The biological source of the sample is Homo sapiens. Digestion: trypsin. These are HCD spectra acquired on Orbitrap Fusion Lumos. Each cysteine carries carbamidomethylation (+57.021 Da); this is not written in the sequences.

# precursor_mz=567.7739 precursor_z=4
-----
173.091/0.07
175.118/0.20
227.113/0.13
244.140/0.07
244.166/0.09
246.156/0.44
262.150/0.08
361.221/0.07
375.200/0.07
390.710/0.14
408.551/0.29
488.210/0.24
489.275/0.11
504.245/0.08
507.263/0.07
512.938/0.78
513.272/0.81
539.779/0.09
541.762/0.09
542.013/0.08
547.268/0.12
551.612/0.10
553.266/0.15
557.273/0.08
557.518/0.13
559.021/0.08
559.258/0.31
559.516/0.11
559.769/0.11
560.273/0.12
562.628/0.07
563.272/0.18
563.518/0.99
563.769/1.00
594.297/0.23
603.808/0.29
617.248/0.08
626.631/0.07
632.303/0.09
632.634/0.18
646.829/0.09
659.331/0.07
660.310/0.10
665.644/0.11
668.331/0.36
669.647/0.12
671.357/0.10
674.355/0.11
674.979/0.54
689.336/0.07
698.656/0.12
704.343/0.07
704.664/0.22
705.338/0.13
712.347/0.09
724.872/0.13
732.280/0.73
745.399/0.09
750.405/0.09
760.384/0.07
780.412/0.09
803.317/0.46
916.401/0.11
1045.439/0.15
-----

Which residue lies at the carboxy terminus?
Arginine, R.

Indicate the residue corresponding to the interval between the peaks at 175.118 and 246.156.
Observed difference: 71.038. Matching residue: alanine (A). Residue mass: 71.037.

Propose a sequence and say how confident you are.
SREDEDALEQARRAHEEAR
Probability correct: 99%
Alternative assignments: none

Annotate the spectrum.
175.118 -> y1+ | 227.113 -> b2-NH3+ | 244.140 -> b2+ | 246.156 -> y2+ | 375.200 -> y3+ | 408.551 -> y10+++ | 488.210 -> b4+ | 504.245 -> y4+ | 512.938 -> y13+++ | 513.272 -> y13+++ isotope | 539.779 -> y9-NH3++ | 563.272 -> prec-H2O++++ | 563.518 -> prec-NH3++++ | 563.769 -> prec-NH3++++ isotope | 594.297 -> y15+++ | 603.808 -> y10-NH3++ | 617.248 -> b5+ | 632.634 -> y16+++ | 668.331 -> y11-NH3++ | 674.979 -> b17+++ | 698.656 -> b18+++ | 712.347 -> y6+ | 724.872 -> y12-NH3++ | 732.280 -> b6+ | 760.384 -> y13-NH3++ | 803.317 -> b7+ | 916.401 -> b8+ | 1045.439 -> b9+
Probable second peptide in the scan: EAPAKLESQAGQQVSR (3+, m/z 566.96): 262.150 -> y2+ | 361.221 -> y3+ | 489.275 -> y4+ | 674.355 -> y6+ | 745.399 -> y7+